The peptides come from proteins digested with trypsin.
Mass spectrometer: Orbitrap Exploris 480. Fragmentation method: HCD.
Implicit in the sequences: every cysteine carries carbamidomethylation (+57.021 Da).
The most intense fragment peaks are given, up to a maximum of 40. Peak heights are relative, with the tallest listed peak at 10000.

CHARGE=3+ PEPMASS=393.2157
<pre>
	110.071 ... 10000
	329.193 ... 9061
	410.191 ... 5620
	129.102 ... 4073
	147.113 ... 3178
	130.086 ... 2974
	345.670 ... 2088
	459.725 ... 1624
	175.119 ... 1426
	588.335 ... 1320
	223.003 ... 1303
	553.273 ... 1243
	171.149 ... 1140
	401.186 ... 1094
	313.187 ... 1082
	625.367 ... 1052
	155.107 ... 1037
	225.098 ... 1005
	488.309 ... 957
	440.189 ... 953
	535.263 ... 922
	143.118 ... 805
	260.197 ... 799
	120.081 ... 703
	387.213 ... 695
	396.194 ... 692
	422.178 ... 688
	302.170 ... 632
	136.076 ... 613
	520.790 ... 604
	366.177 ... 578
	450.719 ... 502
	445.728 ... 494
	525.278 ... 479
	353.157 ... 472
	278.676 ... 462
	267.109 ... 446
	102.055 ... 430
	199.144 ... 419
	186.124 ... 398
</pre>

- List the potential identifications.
  HSGASLHEVIK - 99%

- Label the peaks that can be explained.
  {"imm E": 102.055, "imm H": 110.071, "y1-H2O": 129.102, "y1-NH3": 130.086, "y1": 147.113, "b2": 225.098, "y2": 260.197, "internal HE": 267.109, "y5²⁺": 313.187, "b7²⁺": 345.670, "b4": 353.157, "internal HEV": 366.177, "prec-H2O³⁺": 387.213, "b8-H2O²⁺": 401.186, "b8²⁺": 410.191, "b5-H2O": 422.178, "b5": 440.189, "b9-H2O²⁺": 450.719, "b9²⁺": 459.725, "y4": 488.309, "y10²⁺": 520.790, "a6": 525.278, "b6-H2O": 535.263, "b6": 553.273, "y5": 625.367}

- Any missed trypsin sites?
  No.